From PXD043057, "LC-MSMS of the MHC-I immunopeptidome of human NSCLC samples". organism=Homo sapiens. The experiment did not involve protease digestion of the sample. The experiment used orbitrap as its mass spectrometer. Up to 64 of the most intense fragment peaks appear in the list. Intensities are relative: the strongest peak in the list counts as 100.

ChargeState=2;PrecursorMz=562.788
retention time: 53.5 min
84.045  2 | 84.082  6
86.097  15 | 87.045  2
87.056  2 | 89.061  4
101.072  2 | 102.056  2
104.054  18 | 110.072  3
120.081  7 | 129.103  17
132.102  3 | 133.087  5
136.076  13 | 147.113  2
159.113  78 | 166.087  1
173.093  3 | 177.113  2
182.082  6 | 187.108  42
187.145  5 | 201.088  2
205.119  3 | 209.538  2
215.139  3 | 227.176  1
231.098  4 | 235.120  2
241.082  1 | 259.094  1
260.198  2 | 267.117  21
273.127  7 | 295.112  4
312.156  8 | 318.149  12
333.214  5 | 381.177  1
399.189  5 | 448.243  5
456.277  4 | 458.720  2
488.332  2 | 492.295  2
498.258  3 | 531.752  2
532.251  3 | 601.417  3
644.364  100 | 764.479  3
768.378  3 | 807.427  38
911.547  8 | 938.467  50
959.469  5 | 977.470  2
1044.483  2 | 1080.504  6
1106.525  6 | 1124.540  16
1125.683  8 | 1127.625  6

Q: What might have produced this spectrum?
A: SVMYPVDSVK
Probability: 0.99

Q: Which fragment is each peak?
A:
ion	m/z
Imm-K-NH3	84.082
Imm-M	104.054
y1-H2O	129.103
Imm-Y	136.076
y1	147.113
a2	159.113
b2	187.108
int(MY-CO)	267.117
int(MY)	295.112
int(PVD)	312.156
b3	318.149
y3	333.214
int(PVDS)	399.189
y4	448.243
int(PVDSV)	498.258
y6	644.364
y7	807.427
y8	938.467